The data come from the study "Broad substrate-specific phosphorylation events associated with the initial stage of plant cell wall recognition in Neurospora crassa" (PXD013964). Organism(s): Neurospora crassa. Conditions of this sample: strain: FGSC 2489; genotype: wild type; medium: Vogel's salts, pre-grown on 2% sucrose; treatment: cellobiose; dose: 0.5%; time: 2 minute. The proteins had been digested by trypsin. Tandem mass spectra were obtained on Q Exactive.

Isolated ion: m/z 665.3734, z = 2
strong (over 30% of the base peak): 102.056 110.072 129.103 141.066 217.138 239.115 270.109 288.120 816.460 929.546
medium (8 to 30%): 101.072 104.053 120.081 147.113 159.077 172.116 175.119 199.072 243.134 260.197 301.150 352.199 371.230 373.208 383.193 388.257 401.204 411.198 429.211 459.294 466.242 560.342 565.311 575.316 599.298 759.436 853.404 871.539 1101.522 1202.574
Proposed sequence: ASEIIGAQTAQLK, 99%
Modified residues: none | Elemental formula: C57H100N16O20 | Monoisotopic mass: 1328.7300 Da | Precursor error: +1.7 ppm | Bonds covered: 10 of 12 | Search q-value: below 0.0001 | Residues the ladder does not order: A1-S2, A7-Q8
Ion assignments:
  270.109 b3-18
  816.460 y8
  288.120 b3
  129.103 y1-18
  141.066 b2-18
  929.546 y9
  102.056 immonium E
  401.204 b4
  159.077 b2
  373.208 a4
  101.072 immonium Q
  560.342 y5
  147.113 y1
  459.294 y4
  260.197 y2
  388.257 y3
  429.211 int. QTAQ
  759.436 y7
  243.134 int. EI
  371.230 y3-17
  301.150 int. AQT
  383.193 b4-18